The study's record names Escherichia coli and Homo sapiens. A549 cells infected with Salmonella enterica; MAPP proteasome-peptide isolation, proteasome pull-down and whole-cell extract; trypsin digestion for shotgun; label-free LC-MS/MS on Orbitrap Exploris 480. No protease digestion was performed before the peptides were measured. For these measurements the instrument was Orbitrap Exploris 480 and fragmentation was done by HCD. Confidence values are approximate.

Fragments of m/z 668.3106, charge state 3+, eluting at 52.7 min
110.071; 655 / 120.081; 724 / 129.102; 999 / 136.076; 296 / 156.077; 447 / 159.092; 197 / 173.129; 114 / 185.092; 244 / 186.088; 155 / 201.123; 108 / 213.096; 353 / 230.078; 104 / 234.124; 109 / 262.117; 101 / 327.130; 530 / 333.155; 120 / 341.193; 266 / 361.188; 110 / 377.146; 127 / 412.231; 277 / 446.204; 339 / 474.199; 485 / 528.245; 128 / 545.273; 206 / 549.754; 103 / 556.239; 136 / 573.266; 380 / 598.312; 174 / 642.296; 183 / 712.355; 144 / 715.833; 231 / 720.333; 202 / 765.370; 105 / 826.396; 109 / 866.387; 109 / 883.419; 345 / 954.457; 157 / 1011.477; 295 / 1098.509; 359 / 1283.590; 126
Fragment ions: 156.077 y1+ | 213.096 y2+ | 341.193 y3+ | 412.231 y4+ | 598.312 y5+ | 712.355 y6+ | 826.396 y7+ | 883.419 y8+ | 954.457 y9+ | 1011.477 y10+ | 1098.509 y11+ | 549.754 y11++ | 1283.590 y13+ | 642.296 y13++ | 715.833 y14++ | 765.370 y15++ | 327.130 b3+ | 474.199 b4+ | 573.266 b5+ | 720.333 b6+ | 866.387 y8-NH3+ | 556.239 b5-NH3+ | 185.092 a2+ | 446.204 a4+ | 545.273 a5+ | 186.088 int(GQ) | 230.078 int(DN) | 234.124 int(NF-CO) | 262.117 int(NF) | 333.155 int(FGQ) | 361.188 int(NFV) | 377.146 int(DNF) | 110.071 Imm-H | 120.081 Imm-F | 159.092 Imm-W
Sequence: PDNFVFGQSGAGNNWAKGH
Certainty: almost certain
Alternatives: none
PTMs: none; Molecular formula: C89H123N27O27; Bond coverage: 15 of 18; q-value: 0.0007; Residues the ladder does not order: P1-N3, G7-Q8